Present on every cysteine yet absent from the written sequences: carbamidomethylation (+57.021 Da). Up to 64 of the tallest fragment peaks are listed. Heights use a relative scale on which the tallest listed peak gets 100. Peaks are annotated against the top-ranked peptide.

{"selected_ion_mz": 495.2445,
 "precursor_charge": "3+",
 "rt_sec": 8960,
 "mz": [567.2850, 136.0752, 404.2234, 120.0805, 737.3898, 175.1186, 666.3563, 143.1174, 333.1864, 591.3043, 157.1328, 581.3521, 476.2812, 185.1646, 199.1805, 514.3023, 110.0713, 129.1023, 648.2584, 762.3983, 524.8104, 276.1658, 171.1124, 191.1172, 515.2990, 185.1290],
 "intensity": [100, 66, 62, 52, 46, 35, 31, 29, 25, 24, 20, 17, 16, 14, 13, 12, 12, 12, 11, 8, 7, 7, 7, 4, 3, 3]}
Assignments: 120.0805: imm(F), 136.0752: imm(Y), 143.1174: internal-VA-CO, 171.1124: internal-VA, 175.1186: y1, 333.1864: y3, 404.2234: y4, 567.2850: y5, 648.2584: b6, 666.3563: y6, 737.3898: y7
Sequences that fit:
1. VDGNDFVAVYAASR: near certain
Formula: C65H98N18O22
Calculated mass: 1482.7103 Da
Matched intensity: 73%
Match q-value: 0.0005
Precursor neutral mass: 1482.712 Da

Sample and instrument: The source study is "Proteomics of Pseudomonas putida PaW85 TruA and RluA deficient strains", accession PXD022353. Taxon: Pseudomonas putida KT2440. Conditions of this sample: strain: PaW85 (KT2440 isogenic); material: whole cells; genotype: wild type; medium: M9 glucose + casamino acids; time: mid-log phase. Cleaved with trypsin. Measurements were performed with LTQ Orbitrap XL as the instrument.